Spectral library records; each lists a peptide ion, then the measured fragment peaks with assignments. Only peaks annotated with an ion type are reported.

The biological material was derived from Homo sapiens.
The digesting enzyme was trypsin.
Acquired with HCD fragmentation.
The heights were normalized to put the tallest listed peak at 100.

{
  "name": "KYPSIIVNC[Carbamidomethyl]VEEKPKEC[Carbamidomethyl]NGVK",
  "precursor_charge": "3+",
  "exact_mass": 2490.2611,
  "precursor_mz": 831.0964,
  "Mz": [129.102, 1100.560, 734.375, 292.165, 931.467, 734.040, 895.430, 951.977, 298.176, 136.076, 1092.056, 1182.095, 411.261, 185.092, 1052.032, 280.165, 845.897, 274.154, 275.139, 1008.505, 530.288, 157.097, 1317.627, 1691.790, 1059.561, 466.238, 1690.782, 147.112, 1173.578, 589.338, 101.108, 1188.588, 1043.518, 417.247, 1174.612, 510.329],
  "intensity": [100, 59, 36, 22, 18, 16, 14, 14, 13, 11, 10, 9, 9, 7, 7, 7, 7, 6, 6, 5, 5, 5, 5, 4, 4, 4, 4, 3, 2, 2, 2, 2, 2, 2, 2, 2],
  "ion": ["y1-H2O", "y19(2+)", "y19(3+) 13C", "b2", "y8", "y19(3+)", "y15(2+)", "y16(2+)", "PSI internal", "imm(Y)", "y19-NH3(2+)", "y20(2+)", "PSII internal", "PS internal", "y18(2+)", "PSI-H2O internal", "y14(2+)", "b2-H2O", "b2-NH3", "y17(2+)", "y9(2+)", "GV internal", "y11", "y14 13C", "y9", "y8(2+)", "y14", "y1", "y20-NH3(2+)", "b5", "a1", "y10", "y18-NH3(2+)", "y4", "b10", "PSIIV internal"]
}
Estimated confidence: confident, 99%

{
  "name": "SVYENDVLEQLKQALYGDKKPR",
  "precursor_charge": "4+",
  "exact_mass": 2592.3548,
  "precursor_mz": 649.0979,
  "Mz": [159.113, 136.076, 803.427, 706.057, 187.108, 803.093, 894.014, 1058.583, 749.072, 705.723, 837.474, 700.411, 1058.084, 863.477, 528.362, 748.742, 1001.560, 522.181, 652.376, 943.547, 329.145, 667.712, 773.454, 772.948, 1001.060, 596.344, 272.172, 432.241, 101.071],
  "intensity": [100, 81, 40, 30, 25, 24, 23, 18, 17, 17, 15, 13, 13, 11, 9, 9, 9, 7, 7, 7, 6, 6, 6, 6, 5, 5, 5, 5, 5],
  "ion": ["a2", "imm(Y)", "y20(3+) 13C", "y18(3+) 13C", "b2", "y20(3+)", "y15(2+)", "y18(2+) 13C", "y19(3+) 13C", "y18(3+)", "y14(2+)", "y6", "y18(2+)", "y7", "y4", "y19(3+)", "y17(2+) 13C", "YEND internal", "y11(2+)", "y16(2+)", "NDV internal", "y17(3+)", "y13(2+) 13C", "y13(2+)", "y17(2+)", "y15(3+)", "y2", "y7(2+)", "imm(Q)"]
}
Estimated confidence: confident, 99%

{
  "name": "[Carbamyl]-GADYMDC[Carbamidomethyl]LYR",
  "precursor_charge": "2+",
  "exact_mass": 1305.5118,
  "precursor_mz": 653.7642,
  "Mz": [857.362, 726.323, 287.098, 1020.425, 611.296, 1135.453, 338.182, 450.161, 251.102, 422.166, 451.266, 279.097, 187.071, 350.134, 410.137, 1206.485],
  "intensity": [100, 84, 56, 46, 42, 25, 22, 18, 17, 10, 7, 7, 4, 4, 3, 3],
  "ion": ["y6", "y5", "b3", "y7", "y4", "y8", "y2", "b4", "DY-CO internal", "a4", "y3", "DY internal", "AD internal", "ADY internal", "DYM internal", "y9"]
}
Estimated confidence: confident, 99%

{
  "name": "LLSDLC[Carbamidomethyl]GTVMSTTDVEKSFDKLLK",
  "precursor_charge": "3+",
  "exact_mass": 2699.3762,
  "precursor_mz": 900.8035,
  "Mz": [199.181, 1080.543, 1238.117, 1000.525, 227.175, 120.081, 1080.043, 1000.025, 1237.620, 429.235, 921.493, 1071.540, 316.151, 871.460, 133.043, 1194.596, 920.993, 1136.589, 501.374, 514.327, 129.103, 805.938, 1071.043, 1611.851, 201.123, 1194.095, 1610.862, 1228.591, 542.320, 1107.650, 971.523, 147.113],
  "intensity": [100, 81, 79, 65, 54, 54, 54, 48, 48, 36, 26, 23, 23, 20, 20, 20, 18, 18, 15, 13, 13, 12, 12, 12, 11, 11, 10, 10, 10, 9, 9, 9],
  "ion": ["a2", "y19(2+) 13C", "y22(2+) 13C", "y18(2+) 13C", "b2", "imm(F)", "y19(2+)", "y18(2+)", "y22(2+)", "b4", "y16(2+) 13C", "y19-NH3(2+)", "LSD internal", "y15(2+)", "imm(C(cam))", "y21(2+) 13C", "y16(2+)", "y20(2+)", "y4", "a5", "y1-H2O", "y14(2+)", "y19-H2O(2+)", "y14 13C", "LS internal", "y21(2+)", "y14", "y22-H2O(2+)", "b5", "y9", "y17(2+)", "y1"]
}
Estimated confidence: confident, 99%

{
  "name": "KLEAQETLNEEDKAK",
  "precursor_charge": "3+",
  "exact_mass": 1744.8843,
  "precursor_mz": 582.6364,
  "Mz": [833.401, 129.103, 800.414, 699.368, 816.375, 590.315, 719.360, 782.406, 346.245, 461.275, 570.328, 946.489, 576.964, 701.352, 809.403, 913.500, 929.463, 752.861, 147.113, 442.266, 391.706, 553.301, 371.229, 329.147, 200.103, 218.150, 572.307, 417.203, 215.139, 187.144, 1176.567, 311.135, 244.093, 400.711, 488.165, 473.748, 524.273, 682.345, 1047.538, 815.386, 353.220, 576.635, 242.186, 408.690, 130.087, 243.134, 1027.536],
  "intensity": [100, 89, 58, 47, 46, 45, 43, 34, 27, 25, 24, 22, 20, 19, 19, 18, 17, 17, 16, 16, 16, 14, 14, 14, 13, 13, 13, 13, 12, 12, 12, 7, 7, 7, 7, 7, 7, 6, 6, 6, 6, 6, 6, 5, 5, 5, 5],
  "ion": ["y7", "y1-H2O", "b7", "b6", "y7-NH3", "y5", "y6", "b7-H2O", "y3", "y4", "b5", "y8", "precursor-NH3(3+)", "y6-H2O", "y14(2+)", "b8", "y8-NH3", "y13(2+)", "y1", "b4", "b7-H2O(2+)", "b5-NH3", "b3", "EAQ internal", "AQ internal", "y2", "y5-H2O", "y7(2+)", "TL internal", "TL-CO internal", "y10", "EAQ-H2O internal", "NE internal", "b7(2+)", "NEED internal", "y8(2+)", "y9(2+)", "b6-NH3", "y9", "y7-H2O", "b3-H2O", "precursor-H2O(3+)", "b2", "y7-NH3(2+)", "y1-NH3", "LE internal", "b9"]
}
Estimated confidence: confident, 99%

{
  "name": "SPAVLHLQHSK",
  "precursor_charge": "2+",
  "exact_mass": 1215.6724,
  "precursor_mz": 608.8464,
  "Mz": [256.129, 862.487, 749.405, 355.197, 157.097, 185.092, 234.145, 612.346, 110.072, 599.839, 327.203, 565.331, 371.203, 1032.598, 961.559, 129.102, 468.284, 238.118, 499.263, 846.481, 516.799, 605.343, 492.279, 718.426, 983.536, 481.283, 169.097, 147.113, 268.167, 577.342, 731.395, 440.289, 431.748, 482.242, 535.791, 353.193, 216.134, 379.210, 375.207, 844.484, 251.150, 337.189, 225.099, 130.087],
  "intensity": [100, 73, 70, 45, 42, 42, 37, 36, 35, 33, 33, 30, 28, 28, 28, 23, 20, 20, 18, 16, 16, 15, 15, 14, 13, 12, 12, 12, 11, 10, 10, 9, 9, 8, 8, 8, 8, 7, 7, 7, 7, 7, 6, 4],
  "ion": ["b3", "y7", "y6", "b4", "a2", "b2", "y2", "y5", "imm(H)", "precursor-H2O(2+)", "a4", "y10(2+)", "y3", "y9", "y8", "y1-H2O", "b5", "b3-H2O", "y4", "b8", "y9(2+)", "b6", "b9(2+)", "b7", "b9", "y8(2+)", "PA internal", "y1", "PAV internal", "a6", "y6-H2O", "a5", "y7(2+)", "y4-NH3", "b10(2+)", "y3-H2O", "y2-H2O", "HLQ internal", "y6(2+)", "y7-H2O", "LH internal", "b4-H2O", "HS internal", "y1-NH3"]
}
Estimated confidence: confident, 99%